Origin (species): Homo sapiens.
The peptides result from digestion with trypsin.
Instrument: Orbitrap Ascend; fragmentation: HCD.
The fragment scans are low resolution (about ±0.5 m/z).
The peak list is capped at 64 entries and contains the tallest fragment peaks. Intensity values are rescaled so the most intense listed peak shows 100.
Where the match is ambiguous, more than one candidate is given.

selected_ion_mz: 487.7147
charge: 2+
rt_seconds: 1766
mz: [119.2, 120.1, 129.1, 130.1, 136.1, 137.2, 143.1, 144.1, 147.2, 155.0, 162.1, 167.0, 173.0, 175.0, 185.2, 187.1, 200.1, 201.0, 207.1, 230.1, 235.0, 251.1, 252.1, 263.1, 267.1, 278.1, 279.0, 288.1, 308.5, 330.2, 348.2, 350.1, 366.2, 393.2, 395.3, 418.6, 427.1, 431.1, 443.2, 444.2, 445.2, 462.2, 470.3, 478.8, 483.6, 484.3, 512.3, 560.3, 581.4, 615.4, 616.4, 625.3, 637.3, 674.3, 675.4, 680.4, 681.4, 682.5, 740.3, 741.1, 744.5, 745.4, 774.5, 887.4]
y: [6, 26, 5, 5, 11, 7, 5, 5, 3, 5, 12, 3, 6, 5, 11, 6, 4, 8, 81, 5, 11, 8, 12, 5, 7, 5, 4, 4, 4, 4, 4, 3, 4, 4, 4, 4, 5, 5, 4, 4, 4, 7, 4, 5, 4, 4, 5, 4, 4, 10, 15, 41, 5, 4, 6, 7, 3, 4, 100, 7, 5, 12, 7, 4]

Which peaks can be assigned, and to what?
185.2  y1+ +R[Label:13C(6)15N(4)]
348.2  y2+ +Y
462.2  y3+ +N
625.3  y4+ +Y
740.3  y5+ +D
887.4  y6+ +F
235.0  b2+ +SF
350.1  b3+ +D
330.2  y2-H2O+
445.2  y3-NH3+
207.1  a2+
120.1  imm. F
136.1  imm. Y

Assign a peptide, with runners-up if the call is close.
SFDYNYR[Label:13C(6)15N(4)] (near certain)